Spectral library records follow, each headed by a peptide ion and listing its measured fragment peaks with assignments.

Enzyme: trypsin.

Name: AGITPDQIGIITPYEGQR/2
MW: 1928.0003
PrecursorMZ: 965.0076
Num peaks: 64
120.08 11
127.09 7
129.10 6
130.09 5
136.08 23 Imm-Y
143.12 5 internal GI-CO
147.11 9
171.11 6 internal GI
175.12 24 y1
175.14 5
185.09 8 internal PD-CO
187.14 6 internal IT-CO
197.13 8 internal IT-H2O
199.18 5
212.10 7
213.09 16 internal PD
214.15 6 a3
215.14 18 internal IT
219.12 6
228.10 8
228.13 5
230.08 6
230.11 12
242.15 22 b3
244.09 6 internal DQ
254.15 6 internal GIT-H2O
260.20 7
272.16 12 internal GIT
276.19 7
283.14 6
310.07 7
313.15 5
314.14 6 internal TPD
325.19 11 b4-H2O
341.15 65 internal PDQ
343.20 24 b4
360.20 19 y3
409.21 7
426.23 10
440.26 5
442.19 11 internal TPDQ
447.26 9
454.23 16 internal PDQI
494.22 6
511.25 8 internal PDQIG
596.34 5
624.33 9 internal PDQIGI
665.32 6 b7-H2O
690.35 5
732.33 9 y6-NH3
749.36 48 y6
777.39 7
793.39 7
806.38 7
809.37 6
850.40 43 y7
890.47 5
1076.58 14 y9
1133.59 100 y10
1246.68 28 y11
1357.71 8 y12-NH3
1374.72 11 y12
1489.75 9
1586.82 47 y14
Certainty: confident

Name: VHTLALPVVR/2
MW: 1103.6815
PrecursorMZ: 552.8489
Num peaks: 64
120.08 12
126.06 4
127.09 8
129.07 6
129.10 14
136.08 22
143.12 3
155.08 3
158.09 5 y1-NH3
159.09 16
159.11 4
164.12 7
166.06 47
169.13 4 internal PV-CO
171.08 3
171.11 4
173.13 4
175.12 39 y1
183.11 4
189.09 9
195.09 3
197.13 7 internal PV
201.12 4
209.14 21 a2
215.14 5 internal TL
217.08 5
220.11 30
228.13 3
237.13 100 b2
239.11 17 internal HT
251.07 5
257.12 4
257.16 7 y2-NH3
272.17 4
276.14 4
276.17 12
283.18 6
286.18 5 internal TLA
296.20 4 internal PVV
320.17 8 b3-H2O
322.16 4
338.18 16 b3
380.69 5
451.27 3 b4
453.28 16 y4-NH3
457.73 9
470.31 17 y4
494.31 36 y9-H2O++
503.31 5 y9++
504.28 3
506.25 14
543.84 8 p-H2O++
583.39 10 y5
623.32 4
633.31 4
654.43 25 y6
746.40 9
767.51 39 y7
817.39 3
824.54 5
850.55 13 y8-H2O
868.56 87 y8
878.55 10
914.44 8
Certainty: confident

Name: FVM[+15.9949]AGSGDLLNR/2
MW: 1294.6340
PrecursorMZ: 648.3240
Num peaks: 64
120.08 100 Imm-F
127.09 18
129.10 10
136.08 14
147.11 6
155.08 9
158.09 4 y1-NH3
166.09 10
175.12 31 y1
180.10 5
191.08 25 internal M[+15.9949]A-CO
207.11 5
212.10 5
215.14 6
219.08 24 internal M[+15.9949]A
219.15 79 a2
228.13 7 internal LN
243.13 8
247.11 7 internal VM[+15.9949]
247.14 33 b2
262.15 6
272.14 4 y2-NH3
275.11 6
289.16 11 y2
307.14 15
309.18 5
330.18 5 b3-CH4SO
335.19 4
339.16 5
346.14 5
363.13 4 internal M[+15.9949]AGS
368.15 13
394.18 19 b3
402.25 8 y3
406.22 12
425.29 7
439.18 7
443.30 90
456.73 18
461.72 4
478.23 4
483.74 4
493.26 11
515.33 45 y4
542.79 8
543.28 5
563.28 6
650.35 68
670.87 4
687.38 19 y6
693.38 5
719.41 7
774.41 26 y7
831.43 77 y8
840.42 8
847.45 6
884.45 6
902.47 69 y9
911.45 5
912.46 12
958.48 6
968.48 5
985.50 51 y10-CH4SO
1049.50 15 y10
Certainty: confident

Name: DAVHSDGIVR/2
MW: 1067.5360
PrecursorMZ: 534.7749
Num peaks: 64
120.08 28
127.09 19
129.10 14
136.08 60
143.12 6
147.11 6
155.08 7
158.09 11 y1-NH3
159.08 25 a2
161.09 6
166.06 8
169.10 5
175.12 67 y1
182.08 7
187.07 39 b2
189.09 5
193.10 35
197.10 4 internal HS-CO
197.13 4
209.14 4 internal VH-CO
214.12 6
220.11 6
221.09 4
225.10 11 internal HS
237.14 10 internal VH
251.07 6
254.15 5
255.14 19
257.16 13 y2-NH3
260.09 5 internal SDG
272.17 7
274.19 4 y2
339.15 6
356.09 4
373.17 5 internal SDGI
383.20 37 y7-H2O++
392.21 80 y7++
395.20 6 a4
419.24 26
423.20 8 b4
432.74 7 y8-H2O++
441.74 6 y8++
444.29 56 y4
453.88 7
477.26 4 y9++
492.28 5
507.27 6
510.23 7 b5
516.25 7
559.32 22 y5
628.34 4 y6-H2O
646.35 100 y6
656.33 6
679.31 5
682.27 4 b7
692.82 8
746.38 5
758.40 5
765.41 7 y7-H2O
766.39 5 y7-NH3
783.41 64 y7
797.36 4
808.36 4
882.48 8 y8
Certainty: confident